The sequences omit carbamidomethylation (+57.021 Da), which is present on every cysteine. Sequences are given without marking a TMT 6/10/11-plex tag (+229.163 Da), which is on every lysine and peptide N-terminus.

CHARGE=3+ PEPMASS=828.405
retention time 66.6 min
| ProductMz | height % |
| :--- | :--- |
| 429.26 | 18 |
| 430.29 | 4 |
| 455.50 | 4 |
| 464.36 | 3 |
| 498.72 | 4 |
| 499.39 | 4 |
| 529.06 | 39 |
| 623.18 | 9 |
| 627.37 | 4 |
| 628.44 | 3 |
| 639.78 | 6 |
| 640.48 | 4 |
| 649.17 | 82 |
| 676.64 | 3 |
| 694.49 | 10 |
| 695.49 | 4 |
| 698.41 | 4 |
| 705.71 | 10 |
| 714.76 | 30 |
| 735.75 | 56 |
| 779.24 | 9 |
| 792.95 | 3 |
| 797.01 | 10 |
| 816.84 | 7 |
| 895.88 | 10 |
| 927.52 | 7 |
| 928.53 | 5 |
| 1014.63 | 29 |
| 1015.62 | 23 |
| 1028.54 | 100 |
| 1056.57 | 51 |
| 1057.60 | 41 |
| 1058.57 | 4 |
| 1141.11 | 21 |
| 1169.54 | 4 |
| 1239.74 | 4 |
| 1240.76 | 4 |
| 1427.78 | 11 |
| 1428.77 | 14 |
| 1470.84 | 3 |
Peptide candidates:
#1 AYYAQTSPQGMPQHPPAPQGQ | very strong
Modifications: only the fixed ones; Elemental formula: C107[13C]4H164N29[15N]O33S; Theoretical neutral mass: 2482.1902 Da; Bond coverage: 10 of 20; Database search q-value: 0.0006; Protein match: Far upstream element-binding protein 1 (FUBP1, Q96AE4); Residues: 624-644; Measured neutral mass: 2482.193 Da; Peptide ends: one end was not made by the enzyme; Stretches of unproven order: A1-Y2, Q5-T6, P8-Q9, P12-H14, P15-A17, P18-Q21
Peak identities: 649.17 (b10²⁺), 735.75 (y14²⁺), 1056.57 (y10), 1057.60 (y10+i), 529.06 (y10²⁺), 714.76 (b11²⁺), 1014.63 (b7), 1015.62 (b7+i), 429.26 (y4), 1427.78 (b11), 705.71 (b11-H2O²⁺), 895.88 (b14²⁺), 694.49 (y7), 623.18 (y12²⁺), 779.24 (y15²⁺), 927.52 (b6), 639.78 (b10-H2O²⁺), 928.53 (b6+i), 627.37 (b3), 430.29 (y4+i), 698.41 (b4), 1239.74 (b9), 695.49 (y7+i), 464.36 (b2)

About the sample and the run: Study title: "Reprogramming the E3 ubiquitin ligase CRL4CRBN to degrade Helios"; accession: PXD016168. The sample was prepared from Homo sapiens. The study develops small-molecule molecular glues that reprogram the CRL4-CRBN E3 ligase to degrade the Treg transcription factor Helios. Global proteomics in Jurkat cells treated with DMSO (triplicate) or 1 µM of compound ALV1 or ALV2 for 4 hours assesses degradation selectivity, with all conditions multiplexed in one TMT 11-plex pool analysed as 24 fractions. The sample: run type: fraction series; strain: Jurkat; material: cells; health: T-cell acute lymphoblastic leukemia cell line; time: 4 hours; tmt channels: vehicle (DMSO) x3, ALV1 1 µM, ALV2 1 µM; fraction: 20. The proteins had been digested by trypsin. Mass spectrometer: Orbitrap Fusion Lumos. Fragmentation method: CID. Low-resolution MS/MS; allow 0.5 m/z on fragment masses.